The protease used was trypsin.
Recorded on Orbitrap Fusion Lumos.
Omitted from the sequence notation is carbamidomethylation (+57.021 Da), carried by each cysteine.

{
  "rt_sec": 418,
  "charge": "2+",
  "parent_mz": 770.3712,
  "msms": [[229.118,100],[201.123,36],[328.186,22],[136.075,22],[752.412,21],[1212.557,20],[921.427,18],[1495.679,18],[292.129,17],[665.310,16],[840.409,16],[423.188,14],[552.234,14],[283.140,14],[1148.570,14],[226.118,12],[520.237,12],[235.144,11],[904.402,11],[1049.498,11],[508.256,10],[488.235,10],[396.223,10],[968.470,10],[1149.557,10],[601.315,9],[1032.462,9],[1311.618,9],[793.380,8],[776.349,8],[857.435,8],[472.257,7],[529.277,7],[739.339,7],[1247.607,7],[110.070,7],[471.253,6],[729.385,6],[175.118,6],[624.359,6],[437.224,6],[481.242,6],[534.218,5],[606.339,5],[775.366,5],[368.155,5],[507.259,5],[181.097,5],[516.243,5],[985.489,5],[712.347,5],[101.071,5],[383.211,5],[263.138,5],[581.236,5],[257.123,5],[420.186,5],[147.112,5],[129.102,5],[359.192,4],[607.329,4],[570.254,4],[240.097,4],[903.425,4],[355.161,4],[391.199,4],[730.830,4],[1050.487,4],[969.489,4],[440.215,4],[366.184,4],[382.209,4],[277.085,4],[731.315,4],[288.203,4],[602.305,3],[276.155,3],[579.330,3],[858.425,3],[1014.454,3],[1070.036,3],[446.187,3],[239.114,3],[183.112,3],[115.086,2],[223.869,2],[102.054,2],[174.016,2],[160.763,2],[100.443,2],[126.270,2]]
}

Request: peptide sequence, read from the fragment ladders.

The precursor has m/z 770.3712 and charge 2+, which gives a neutral mass of 1538.728 Da.

y series, read from the C-terminus, beginning at water plus a proton (19.018):
y1 147.112: +128.094 = K
y2 276.155: +129.043 = E
y3 423.188: +147.033 = M(+15.99)
y4 552.234: +129.046 = E
y5 665.310: +113.076 = L/I
y6 793.380: +128.070 = Q
y7 921.427: +128.047 = Q
y8 1049.498: +128.071 = Q
y9 1212.557: +163.059 = Y
y10 1311.618: +99.061 = V
From the last y ion to the intact peptide (MH+): 228.12 = tentatively D + L/I, or E + V, order unknown

b series, N-terminal residue first, counted from a proton (1.007):
b2 229.118: +228.111 = tentatively D + L/I, or E + V, or M + P, order unknown
b3 328.186: +99.068 = V

Putting the steps together: <228.111>VYQQQLEM(ox)EK. This is not a full sequence. L = Leu or Ile.

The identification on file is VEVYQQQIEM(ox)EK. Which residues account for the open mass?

VE weighs 228.111, for the gap of 228.111.
Its calculated mass is 1538.729 Da, and the precursor gives 1538.728.

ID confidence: 99%
Annotation: 101.07 -> Imm-Q | 102.05 -> Imm-E | 129.10 -> y1-H2O | 136.08 -> Imm-Y | 147.11 -> y1 | 201.12 -> a2 | 229.12 -> b2 | 235.14 -> int. VY-CO | 257.12 -> int. QQ | 263.14 -> int. VY | 276.16 -> y2 | 277.09 -> int. EM(ox) | 292.13 -> int. YQ | 328.19 -> b3 | 359.19 -> y3-CH4SO | 391.20 -> int. VYQ | 420.19 -> int. YQQ | 423.19 -> y3 | 488.24 -> y4-CH4SO | 516.24 -> y8-H2O++ | 520.24 -> int. EVYQ | 534.22 -> y4-H2O | 552.23 -> y4 | 601.32 -> y5-CH4SO | 665.31 -> y5 | 775.37 -> y6-H2O | 776.35 -> y6-NH3 | 793.38 -> y6 | 857.44 -> y7-CH4SO | 903.43 -> y7-H2O | 904.40 -> y7-NH3 | 921.43 -> y7 | 985.49 -> y8-CH4SO | 1032.46 -> y8-NH3 | 1049.50 -> y8 | 1212.56 -> y9 | 1311.62 -> y10